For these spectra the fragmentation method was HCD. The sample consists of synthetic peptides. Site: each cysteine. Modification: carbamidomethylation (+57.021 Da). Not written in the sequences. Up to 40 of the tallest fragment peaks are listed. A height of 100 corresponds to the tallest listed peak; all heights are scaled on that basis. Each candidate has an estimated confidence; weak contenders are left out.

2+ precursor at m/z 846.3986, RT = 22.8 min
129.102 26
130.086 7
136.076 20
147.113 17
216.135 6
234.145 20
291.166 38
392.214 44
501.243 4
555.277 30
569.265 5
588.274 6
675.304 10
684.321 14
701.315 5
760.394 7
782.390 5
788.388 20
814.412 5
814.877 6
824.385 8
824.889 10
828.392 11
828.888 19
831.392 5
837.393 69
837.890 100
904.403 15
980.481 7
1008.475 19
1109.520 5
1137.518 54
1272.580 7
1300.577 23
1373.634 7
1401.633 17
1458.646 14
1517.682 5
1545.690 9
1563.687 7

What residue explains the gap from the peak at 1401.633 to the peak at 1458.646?
They sit 57.013 apart, and that matches glycine (G) (residue mass 57.021).

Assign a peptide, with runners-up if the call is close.
RENTSSLGYEYTGSK
Confidence: confident
Other contenders: n/a

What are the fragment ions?
837.890 -> p-NH3++, 837.393 -> p-H2O++, 1137.518 -> b10+, 392.214 -> y4+, 291.166 -> y3+, 555.277 -> y5+, 129.102 -> y1-H2O+, 1300.577 -> b11+, 136.076 -> Imm-Y, 234.145 -> y2+, 788.388 -> b7+, 1008.475 -> b9+, 1401.633 -> b12+, 147.113 -> y1+, 904.403 -> y8+, 1458.646 -> b13+, 684.321 -> y6+, 828.392 -> b8-NH3+, 675.304 -> b6+, 1545.690 -> b14+, 1272.580 -> a11+, 760.394 -> a7+, 130.086 -> y1-NH3+, 1373.634 -> a12+, 980.481 -> a9+, 216.135 -> y2-H2O+, 588.274 -> b5+, 1109.520 -> a10+, 569.265 -> b10++, 1517.682 -> y14-H2O+, 701.315 -> b12++, 501.243 -> b4+